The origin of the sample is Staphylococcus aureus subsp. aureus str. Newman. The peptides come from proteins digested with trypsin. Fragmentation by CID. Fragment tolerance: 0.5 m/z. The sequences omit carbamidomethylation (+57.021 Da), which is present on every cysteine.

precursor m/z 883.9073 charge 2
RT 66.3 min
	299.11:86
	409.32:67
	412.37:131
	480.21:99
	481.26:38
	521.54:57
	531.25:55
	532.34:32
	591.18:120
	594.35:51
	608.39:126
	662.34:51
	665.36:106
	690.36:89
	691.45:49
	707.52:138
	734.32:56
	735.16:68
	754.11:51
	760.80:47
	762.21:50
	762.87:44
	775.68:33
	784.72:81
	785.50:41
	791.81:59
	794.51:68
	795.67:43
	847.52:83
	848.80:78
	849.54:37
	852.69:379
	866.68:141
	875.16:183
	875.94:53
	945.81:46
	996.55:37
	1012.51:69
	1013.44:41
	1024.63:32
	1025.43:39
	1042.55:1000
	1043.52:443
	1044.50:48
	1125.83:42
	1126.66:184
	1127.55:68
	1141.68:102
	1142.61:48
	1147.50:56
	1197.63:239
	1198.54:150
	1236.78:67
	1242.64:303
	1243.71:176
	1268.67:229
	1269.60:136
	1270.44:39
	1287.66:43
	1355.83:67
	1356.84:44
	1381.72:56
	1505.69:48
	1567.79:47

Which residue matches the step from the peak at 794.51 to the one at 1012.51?
A gap of 218.00 fits tryptophan (W) with dioxidation, residue mass 218.07.

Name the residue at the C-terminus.
Arginine, i.e. R.

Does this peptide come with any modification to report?
Yep: dioxidation on W9.

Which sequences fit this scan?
{"AQGEIAANW[Dioxidation]EGQAFSR": "good, 90%"}

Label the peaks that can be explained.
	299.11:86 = n/a
	409.32:67 = y3
	412.37:131 = n/a
	480.21:99 = y4
	481.26:38 = n/a
	521.54:57 = n/a
	531.25:55 = n/a
	532.34:32 = n/a
	591.18:120 = n/a
	594.35:51 = n/a
	608.39:126 = y5
	662.34:51 = n/a
	665.36:106 = y6
	690.36:89 = n/a
	691.45:49 = n/a
	707.52:138 = n/a
	734.32:56 = n/a
	735.16:68 = n/a
	754.11:51 = n/a
	760.80:47 = n/a
	762.21:50 = n/a
	762.87:44 = n/a
	775.68:33 = n/a
	784.72:81 = y14 2+
	785.50:41 = n/a
	791.81:59 = n/a
	794.51:68 = y7
	795.67:43 = y7 13C
	847.52:83 = n/a
	848.80:78 = n/a
	849.54:37 = n/a
	852.69:379 = n/a
	866.68:141 = n/a
	875.16:183 = precursor-H2O 2+
	875.94:53 = n/a
	945.81:46 = n/a
	996.55:37 = n/a
	1012.51:69 = y8
	1013.44:41 = y8 13C
	1024.63:32 = n/a
	1025.43:39 = n/a
	1042.55:1000 = n/a
	1043.52:443 = n/a
	1044.50:48 = n/a
	1125.83:42 = n/a
	1126.66:184 = y9
	1127.55:68 = y9 13C
	1141.68:102 = b11-H2O
	1142.61:48 = n/a
	1147.50:56 = n/a
	1197.63:239 = y10
	1198.54:150 = y10 13C
	1236.78:67 = n/a
	1242.64:303 = n/a
	1243.71:176 = n/a
	1268.67:229 = y11
	1269.60:136 = n/a
	1270.44:39 = n/a
	1287.66:43 = b12
	1355.83:67 = n/a
	1356.84:44 = n/a
	1381.72:56 = y12
	1505.69:48 = b14
	1567.79:47 = y14

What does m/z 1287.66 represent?
At m/z 1287.66 the ion is b12, which denotes the first 12 residues (AQGEIAANWEGQ), charge 1+.

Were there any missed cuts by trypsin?
No missed sites.

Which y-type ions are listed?
y3, y4, y5, y6, y7, y8, y9, y10, y11, y12 and y14.